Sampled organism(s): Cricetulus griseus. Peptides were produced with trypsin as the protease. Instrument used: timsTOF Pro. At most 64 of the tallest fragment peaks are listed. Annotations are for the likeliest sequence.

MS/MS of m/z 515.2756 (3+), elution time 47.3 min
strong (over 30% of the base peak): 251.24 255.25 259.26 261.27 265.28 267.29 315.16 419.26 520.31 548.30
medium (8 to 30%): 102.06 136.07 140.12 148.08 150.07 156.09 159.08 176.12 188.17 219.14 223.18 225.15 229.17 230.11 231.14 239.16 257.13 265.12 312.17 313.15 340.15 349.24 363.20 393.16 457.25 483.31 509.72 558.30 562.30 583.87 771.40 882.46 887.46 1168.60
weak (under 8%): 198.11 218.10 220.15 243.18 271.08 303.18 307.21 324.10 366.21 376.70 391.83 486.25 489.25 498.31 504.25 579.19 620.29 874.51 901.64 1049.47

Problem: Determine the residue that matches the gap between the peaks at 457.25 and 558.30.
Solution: The residue mass of threonine (T) is 101.05, which matches the gap of 101.05.

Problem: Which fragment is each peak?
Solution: 457.25 = y5, 558.30 = y6 +T, 771.40 = y8 +NV, 419.26 = b1 +[TMTpro]-N, 548.30 = b2 +E, 887.46 = b5 +PQN, 312.17 = y3-NH3, 882.46 = y9-NH3, 520.31 = a2, 102.06 = immonium E

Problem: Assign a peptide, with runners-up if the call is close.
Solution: [TMTpro]-NEPQNVTGAPGR
Confidence in the match: firm, 99%
Other candidates: -

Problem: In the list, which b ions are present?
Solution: b1, b2 and b5.